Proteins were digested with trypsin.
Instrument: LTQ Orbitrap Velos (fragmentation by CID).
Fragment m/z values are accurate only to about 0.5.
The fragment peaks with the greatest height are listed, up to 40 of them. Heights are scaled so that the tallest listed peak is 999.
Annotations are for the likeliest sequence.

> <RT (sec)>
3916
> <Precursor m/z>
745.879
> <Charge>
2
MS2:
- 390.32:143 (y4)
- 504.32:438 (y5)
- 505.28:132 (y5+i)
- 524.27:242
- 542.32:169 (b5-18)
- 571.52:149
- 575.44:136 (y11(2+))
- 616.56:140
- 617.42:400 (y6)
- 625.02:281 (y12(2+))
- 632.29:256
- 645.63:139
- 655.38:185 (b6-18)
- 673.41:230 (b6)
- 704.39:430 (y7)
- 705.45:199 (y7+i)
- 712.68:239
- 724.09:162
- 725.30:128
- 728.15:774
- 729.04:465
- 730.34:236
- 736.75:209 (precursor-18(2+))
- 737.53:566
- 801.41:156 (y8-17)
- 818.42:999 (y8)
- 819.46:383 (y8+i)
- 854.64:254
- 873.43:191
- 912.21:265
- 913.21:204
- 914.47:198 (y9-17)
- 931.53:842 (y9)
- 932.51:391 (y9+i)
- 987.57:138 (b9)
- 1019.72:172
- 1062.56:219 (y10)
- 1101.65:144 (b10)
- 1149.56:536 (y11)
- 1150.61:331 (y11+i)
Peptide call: ELVSMLNSLNADGK (prob. 0.99)
Elemental formula: C62H107N17O23S
Theoretical neutral mass: 1489.7446 Da
Intensity explained: 61%
Cleavages seen: 9 of 13
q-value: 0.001
Order not shown by the fragments: E1-L2, A11-K14